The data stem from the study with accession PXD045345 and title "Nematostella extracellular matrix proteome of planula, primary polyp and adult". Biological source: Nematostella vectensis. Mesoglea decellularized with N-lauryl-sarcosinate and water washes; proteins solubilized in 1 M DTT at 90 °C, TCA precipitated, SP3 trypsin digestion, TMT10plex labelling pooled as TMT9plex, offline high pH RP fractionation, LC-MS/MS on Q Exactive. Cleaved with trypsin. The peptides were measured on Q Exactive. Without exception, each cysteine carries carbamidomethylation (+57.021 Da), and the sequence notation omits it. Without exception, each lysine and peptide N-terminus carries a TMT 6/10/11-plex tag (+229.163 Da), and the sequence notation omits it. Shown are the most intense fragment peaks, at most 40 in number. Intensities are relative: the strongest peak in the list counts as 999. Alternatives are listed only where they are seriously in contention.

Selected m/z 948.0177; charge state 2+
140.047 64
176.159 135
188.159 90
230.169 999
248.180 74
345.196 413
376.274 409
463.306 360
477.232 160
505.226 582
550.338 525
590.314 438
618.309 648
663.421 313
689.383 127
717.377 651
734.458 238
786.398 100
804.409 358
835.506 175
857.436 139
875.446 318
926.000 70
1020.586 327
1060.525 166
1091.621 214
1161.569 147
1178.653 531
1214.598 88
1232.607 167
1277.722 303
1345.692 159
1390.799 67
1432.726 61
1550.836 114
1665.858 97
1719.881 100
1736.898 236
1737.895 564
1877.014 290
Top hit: DCIVSAANTALSSK 99%
Elemental formula: C74[13C]8H141N19[15N]2O27S | Calculated monoisotopic mass: 1894.0236 Da | Intensity explained: 84% | Cleavages seen: 12 of 13 | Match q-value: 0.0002 | Organism: Nematostella vectensis | Residues the ladder does not order: A7-N8
Identified fragments: tag ion (230.169) | b1 (345.196) | y1 (376.274) | y2 (463.306) | a2 (477.232) | b2 (505.226) | y3 (550.338) | a3 (590.314) | b3 (618.309) | y4 (663.421) | a4 (689.383) | b4 (717.377) | y5 (734.458) | b5-H2O (786.398) | b5 (804.409) | y6 (835.506) | b6-H2O (857.436) | b6 (875.446) | y8 (1020.586) | b8 (1060.525) | y9 (1091.621) | b9 (1161.569) | y10 (1178.653) | b10-H2O (1214.598) | b10 (1232.607) | y11 (1277.722) | b11 (1345.692) | y12 (1390.799) | b12 (1432.726) | y13 (1550.836)